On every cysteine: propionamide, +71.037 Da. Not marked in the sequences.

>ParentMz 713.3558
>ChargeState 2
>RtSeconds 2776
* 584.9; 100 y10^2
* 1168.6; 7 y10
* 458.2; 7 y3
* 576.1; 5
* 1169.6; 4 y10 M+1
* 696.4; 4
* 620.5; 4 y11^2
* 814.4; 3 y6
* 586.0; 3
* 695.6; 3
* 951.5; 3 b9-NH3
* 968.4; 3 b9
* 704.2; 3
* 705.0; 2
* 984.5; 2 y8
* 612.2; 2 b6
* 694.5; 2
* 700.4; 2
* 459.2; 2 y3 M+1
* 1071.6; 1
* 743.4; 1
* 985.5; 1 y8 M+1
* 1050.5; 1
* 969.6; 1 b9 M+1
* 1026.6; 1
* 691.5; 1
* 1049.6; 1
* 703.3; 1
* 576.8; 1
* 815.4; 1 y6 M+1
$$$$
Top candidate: WAPSGLNNQPWR
Probability: 99%
Molecular formula: C65H92N20O17; Theoretical neutral mass: 1424.6949 Da; Error: +1.5 ppm; Explained intensity: 81%; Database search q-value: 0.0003; Observed mass: 1424.697 Da

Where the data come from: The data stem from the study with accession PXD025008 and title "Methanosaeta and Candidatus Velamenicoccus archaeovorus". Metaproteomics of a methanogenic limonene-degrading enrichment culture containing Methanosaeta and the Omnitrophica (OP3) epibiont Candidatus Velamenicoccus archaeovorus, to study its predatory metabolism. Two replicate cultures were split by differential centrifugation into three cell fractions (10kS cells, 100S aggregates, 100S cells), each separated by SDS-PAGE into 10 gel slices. Experimental condition: run type: fraction series; organism: Methanosaeta and Candidatus Velamenicoccus archaeovorus (enrichment culture); material: cells; medium: methanogenic medium with limonene as carbon source; extract: 10 000 S pellet (10kS cells); fraction: gel slice 10. Proteolysis was carried out with trypsin. Recorded with CID fragmentation (instrument: LTQ Orbitrap Velos). Low-resolution MS/MS; allow 0.5 m/z on fragment masses.